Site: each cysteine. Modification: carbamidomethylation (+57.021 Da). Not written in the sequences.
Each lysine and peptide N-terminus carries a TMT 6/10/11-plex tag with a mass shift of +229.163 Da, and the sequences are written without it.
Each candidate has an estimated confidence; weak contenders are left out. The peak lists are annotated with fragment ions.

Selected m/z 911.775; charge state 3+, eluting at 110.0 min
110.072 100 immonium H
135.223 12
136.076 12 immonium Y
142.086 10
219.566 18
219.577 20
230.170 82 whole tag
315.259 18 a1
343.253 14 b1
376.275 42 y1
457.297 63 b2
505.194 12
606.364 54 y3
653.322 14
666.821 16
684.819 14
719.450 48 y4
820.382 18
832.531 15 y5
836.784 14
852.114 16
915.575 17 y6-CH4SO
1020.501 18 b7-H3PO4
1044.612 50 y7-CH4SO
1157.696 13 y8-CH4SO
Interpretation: INPYM(+15.99)SS(+79.97)PCHIEM(+15.99)ILTEK, 0.55; or INPYM(+15.99)S(+79.97)SPCHIEM(+15.99)ILTEK, 0.35
The doubt is over which residue is modified.
Precursor neutral mass: 2732.303 Da

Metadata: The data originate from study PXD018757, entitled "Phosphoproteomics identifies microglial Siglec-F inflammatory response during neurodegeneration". Species: Mus musculus. Conditions of this sample: method: TMT labelled, phosphopeptide enrichment, LC-MS/MS. Protease for the digest: trypsin. Note that fragmentation was by HCD.